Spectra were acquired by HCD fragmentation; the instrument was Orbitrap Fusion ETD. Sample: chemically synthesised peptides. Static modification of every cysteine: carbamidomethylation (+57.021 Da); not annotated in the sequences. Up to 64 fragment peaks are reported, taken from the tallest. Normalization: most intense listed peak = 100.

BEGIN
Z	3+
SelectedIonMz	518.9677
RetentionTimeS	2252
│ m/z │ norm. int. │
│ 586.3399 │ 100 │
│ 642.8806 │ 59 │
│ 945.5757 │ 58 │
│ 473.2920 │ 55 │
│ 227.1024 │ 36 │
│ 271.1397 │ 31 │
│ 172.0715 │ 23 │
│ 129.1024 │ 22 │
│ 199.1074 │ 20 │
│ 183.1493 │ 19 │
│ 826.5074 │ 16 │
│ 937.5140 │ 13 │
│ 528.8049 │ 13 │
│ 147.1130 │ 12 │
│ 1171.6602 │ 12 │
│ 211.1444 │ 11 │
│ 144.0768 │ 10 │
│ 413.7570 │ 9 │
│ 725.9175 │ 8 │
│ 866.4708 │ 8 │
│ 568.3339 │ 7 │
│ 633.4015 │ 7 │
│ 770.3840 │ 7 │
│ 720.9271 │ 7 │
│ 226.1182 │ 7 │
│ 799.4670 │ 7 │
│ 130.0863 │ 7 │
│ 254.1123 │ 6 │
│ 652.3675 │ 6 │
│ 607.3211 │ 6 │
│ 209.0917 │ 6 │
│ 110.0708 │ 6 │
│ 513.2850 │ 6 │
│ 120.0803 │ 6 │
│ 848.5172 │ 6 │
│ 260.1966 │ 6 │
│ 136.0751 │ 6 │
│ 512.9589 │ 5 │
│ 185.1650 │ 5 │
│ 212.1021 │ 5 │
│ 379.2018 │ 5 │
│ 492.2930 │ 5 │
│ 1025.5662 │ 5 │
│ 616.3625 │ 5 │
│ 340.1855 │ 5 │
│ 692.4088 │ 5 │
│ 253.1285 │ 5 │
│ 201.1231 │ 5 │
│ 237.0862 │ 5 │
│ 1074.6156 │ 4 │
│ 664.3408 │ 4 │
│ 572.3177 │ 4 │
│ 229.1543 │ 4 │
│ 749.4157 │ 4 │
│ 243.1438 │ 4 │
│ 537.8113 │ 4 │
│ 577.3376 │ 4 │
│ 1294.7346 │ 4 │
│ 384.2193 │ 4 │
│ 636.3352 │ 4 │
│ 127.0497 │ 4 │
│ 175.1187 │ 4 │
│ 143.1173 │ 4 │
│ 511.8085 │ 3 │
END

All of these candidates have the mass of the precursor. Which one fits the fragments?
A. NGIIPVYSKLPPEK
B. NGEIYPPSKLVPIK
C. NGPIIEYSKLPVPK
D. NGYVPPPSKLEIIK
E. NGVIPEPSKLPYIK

Candidate E: NGVIPEPSKLPYIK. Ion types: b and y; matched: 4 for A, 5 for B, 4 for C, 5 for D and 16 for E.

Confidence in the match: 0.99
Explained peaks: 129.1024 y1-H2O; 130.0863 y1-NH3; 136.0751 immonium Y; 144.0768 a2; 147.1130 y1; 172.0715 b2; 183.1493 int IP-CO; 199.1074 int PE-CO; 209.0917 int PE-H2O; 211.1444 int IP; 227.1024 int PE; 243.1438 a3; 253.1285 b3-H2O; 254.1123 b3-NH3; 260.1966 y2; 271.1397 b3; 340.1855 int IPE; 384.2193 b4; 473.2920 y8++; 512.9589 parent-H2O+++; 513.2850 parent-NH3+++; 528.8049 y9-H2O++; 537.8113 y9++; 577.3376 y10-H2O++; 586.3399 y10++; 616.3625 y5-NH3; 633.4015 y5; 642.8806 y11++; 652.3675 int PEPSKL; 692.4088 y12++; 720.9271 y13++; 848.5172 y7; 945.5757 y8; 1074.6156 y9; 1171.6602 y10